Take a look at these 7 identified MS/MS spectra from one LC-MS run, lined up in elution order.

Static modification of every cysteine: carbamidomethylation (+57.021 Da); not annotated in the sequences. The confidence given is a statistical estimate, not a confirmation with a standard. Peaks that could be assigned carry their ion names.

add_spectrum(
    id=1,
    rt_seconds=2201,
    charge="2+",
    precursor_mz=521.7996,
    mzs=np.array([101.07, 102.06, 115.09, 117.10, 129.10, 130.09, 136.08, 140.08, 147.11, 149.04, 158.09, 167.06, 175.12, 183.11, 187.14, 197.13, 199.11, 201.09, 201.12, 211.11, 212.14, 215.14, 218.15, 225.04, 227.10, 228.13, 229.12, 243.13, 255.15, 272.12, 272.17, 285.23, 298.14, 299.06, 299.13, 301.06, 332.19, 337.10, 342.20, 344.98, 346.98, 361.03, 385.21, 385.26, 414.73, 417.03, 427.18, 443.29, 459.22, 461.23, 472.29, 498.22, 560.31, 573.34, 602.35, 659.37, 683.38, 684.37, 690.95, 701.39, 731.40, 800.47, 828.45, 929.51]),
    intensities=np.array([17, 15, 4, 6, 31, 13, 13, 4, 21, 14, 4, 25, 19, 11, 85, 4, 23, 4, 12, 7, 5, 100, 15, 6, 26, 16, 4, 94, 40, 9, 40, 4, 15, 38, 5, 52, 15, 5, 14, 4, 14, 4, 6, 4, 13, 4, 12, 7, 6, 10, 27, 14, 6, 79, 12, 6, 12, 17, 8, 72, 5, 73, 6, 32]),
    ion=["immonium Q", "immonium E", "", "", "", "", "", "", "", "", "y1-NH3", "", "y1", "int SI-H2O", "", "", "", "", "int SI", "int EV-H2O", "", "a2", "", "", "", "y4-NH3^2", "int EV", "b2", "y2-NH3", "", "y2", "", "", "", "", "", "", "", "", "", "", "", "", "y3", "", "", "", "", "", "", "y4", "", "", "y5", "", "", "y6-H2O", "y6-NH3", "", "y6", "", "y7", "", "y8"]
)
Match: IEVQTSIPR
Estimated probability: 99%
Calculated mass: 1041.5819 Da
Error: +2.7 ppm
Protein: Elongation factor G (HMPREF9195_01723, A0AA87TE98)
Measured neutral mass: 1041.585 Da
Looks chimeric with: GKLDYTPEVVEGGAK (3+), giving y1 at 147.11, y2 at 218.15, y4 at 332.19, y5 at 461.23, y6 at 560.31, y7 at 659.37

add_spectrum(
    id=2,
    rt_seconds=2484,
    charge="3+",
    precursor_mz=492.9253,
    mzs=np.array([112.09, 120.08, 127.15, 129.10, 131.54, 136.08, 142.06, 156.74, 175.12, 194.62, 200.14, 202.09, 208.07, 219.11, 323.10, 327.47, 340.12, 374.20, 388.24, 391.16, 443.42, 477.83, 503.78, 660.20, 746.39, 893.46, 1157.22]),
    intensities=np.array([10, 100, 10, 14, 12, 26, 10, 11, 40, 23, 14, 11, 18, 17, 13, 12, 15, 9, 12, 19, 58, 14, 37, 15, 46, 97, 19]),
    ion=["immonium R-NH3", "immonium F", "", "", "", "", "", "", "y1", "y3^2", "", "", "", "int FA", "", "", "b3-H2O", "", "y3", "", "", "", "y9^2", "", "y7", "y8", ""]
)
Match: ENNLIFAATDGRR
Estimated probability: 90%
Calculated mass: 1475.7481 Da
Error: +4.0 ppm
Protein: Beta sliding clamp (HMPREF9195_00790, A0AA87TFA2)
Measured neutral mass: 1475.754 Da

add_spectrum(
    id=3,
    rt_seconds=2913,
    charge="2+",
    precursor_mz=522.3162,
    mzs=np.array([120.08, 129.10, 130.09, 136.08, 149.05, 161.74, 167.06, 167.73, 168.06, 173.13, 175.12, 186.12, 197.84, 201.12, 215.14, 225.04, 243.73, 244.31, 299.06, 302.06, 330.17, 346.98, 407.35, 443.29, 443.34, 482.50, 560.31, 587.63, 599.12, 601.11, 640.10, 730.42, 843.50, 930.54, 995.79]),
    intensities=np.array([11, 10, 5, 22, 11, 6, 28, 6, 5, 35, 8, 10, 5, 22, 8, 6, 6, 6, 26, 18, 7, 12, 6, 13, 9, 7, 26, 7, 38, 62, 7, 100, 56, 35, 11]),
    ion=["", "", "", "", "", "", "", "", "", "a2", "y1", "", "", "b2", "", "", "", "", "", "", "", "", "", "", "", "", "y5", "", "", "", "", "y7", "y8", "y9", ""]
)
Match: LSLGLNTGIR
Estimated probability: 99%
Calculated mass: 1042.6135 Da
Error: +4.2 ppm
Protein: Uncharacterized protein (HMPREF9195_00511, A0AA87TFP7)
Measured neutral mass: 1042.618 Da

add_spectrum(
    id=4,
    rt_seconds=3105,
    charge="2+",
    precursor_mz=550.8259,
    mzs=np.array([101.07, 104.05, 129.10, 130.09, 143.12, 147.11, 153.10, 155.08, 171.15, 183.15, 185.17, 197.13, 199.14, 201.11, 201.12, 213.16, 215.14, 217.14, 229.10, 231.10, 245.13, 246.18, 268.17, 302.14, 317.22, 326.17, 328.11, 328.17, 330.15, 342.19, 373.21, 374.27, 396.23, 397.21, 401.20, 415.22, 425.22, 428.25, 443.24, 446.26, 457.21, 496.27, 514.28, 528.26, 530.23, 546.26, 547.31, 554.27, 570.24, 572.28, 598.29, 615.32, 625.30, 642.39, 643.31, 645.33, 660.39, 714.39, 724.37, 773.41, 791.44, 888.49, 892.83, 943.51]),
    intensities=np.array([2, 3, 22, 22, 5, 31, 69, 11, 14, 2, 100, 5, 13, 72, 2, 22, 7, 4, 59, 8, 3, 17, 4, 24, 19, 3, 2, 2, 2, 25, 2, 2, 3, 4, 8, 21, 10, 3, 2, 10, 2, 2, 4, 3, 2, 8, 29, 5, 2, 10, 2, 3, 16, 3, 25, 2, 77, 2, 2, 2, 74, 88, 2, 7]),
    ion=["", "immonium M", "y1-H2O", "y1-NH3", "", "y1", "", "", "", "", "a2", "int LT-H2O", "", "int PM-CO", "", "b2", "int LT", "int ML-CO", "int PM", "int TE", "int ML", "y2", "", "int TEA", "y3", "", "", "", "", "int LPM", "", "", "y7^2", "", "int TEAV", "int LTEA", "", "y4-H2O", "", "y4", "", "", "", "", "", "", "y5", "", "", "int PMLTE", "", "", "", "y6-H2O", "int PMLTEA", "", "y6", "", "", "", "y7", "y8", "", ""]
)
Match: VLPMLTEAVK
Estimated probability: 99%
Calculated mass: 1099.6311 Da
Error: +5.6 ppm
Protein: Electron transfer flavoprotein subunit alpha (HMPREF9195_00090, A0AA87NNY1)
Measured neutral mass: 1099.637 Da

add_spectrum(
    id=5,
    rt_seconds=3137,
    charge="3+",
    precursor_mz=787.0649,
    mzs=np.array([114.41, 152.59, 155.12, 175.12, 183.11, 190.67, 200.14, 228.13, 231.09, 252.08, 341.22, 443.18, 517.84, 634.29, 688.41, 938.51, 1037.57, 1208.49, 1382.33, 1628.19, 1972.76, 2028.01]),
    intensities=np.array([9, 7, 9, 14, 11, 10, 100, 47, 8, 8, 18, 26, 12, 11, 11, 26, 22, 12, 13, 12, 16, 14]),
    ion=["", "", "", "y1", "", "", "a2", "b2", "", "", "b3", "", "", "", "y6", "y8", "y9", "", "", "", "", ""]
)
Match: NLIAATNDTTCFVSYSGQLKR
Estimated probability: 90%
Calculated mass: 2358.1638 Da
Error: +3.8 ppm
Protein: Aspartate ammonia-lyase (HMPREF9195_00168, A0AA87NP35)
Measured neutral mass: 2358.173 Da

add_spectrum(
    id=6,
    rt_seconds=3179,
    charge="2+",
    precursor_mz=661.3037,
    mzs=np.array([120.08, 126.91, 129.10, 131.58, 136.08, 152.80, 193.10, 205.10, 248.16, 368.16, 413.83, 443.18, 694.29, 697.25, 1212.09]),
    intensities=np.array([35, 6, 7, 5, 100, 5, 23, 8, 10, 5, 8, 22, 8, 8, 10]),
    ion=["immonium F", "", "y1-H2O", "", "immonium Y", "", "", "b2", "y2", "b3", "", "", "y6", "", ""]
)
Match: FGYIFSDEDTK
Estimated probability: 90%
Calculated mass: 1320.5874 Da
Error: +4.1 ppm
Protein: Protein translocase subunit SecA (secA, A0AA87NRB2)
Measured neutral mass: 1320.593 Da

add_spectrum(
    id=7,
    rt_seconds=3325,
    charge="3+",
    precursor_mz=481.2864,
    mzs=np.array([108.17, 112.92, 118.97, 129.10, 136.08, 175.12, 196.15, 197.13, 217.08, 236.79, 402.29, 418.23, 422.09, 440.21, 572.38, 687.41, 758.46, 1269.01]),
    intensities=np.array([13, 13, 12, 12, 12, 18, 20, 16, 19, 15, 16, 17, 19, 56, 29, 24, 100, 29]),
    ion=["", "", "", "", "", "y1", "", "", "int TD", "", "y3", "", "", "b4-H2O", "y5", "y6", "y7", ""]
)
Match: QITDIIADAVVKR
Estimated probability: 90%
Calculated mass: 1440.8300 Da
Error: +5.1 ppm
Protein: Pyrophosphate--fructose 6-phosphate 1-phosphotransferase (pfp, A0AA87TFM1)
Measured neutral mass: 1440.837 Da

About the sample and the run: Sample conditions: material: cell pellet. The protease here was trypsin. Spectrometer: Q Exactive.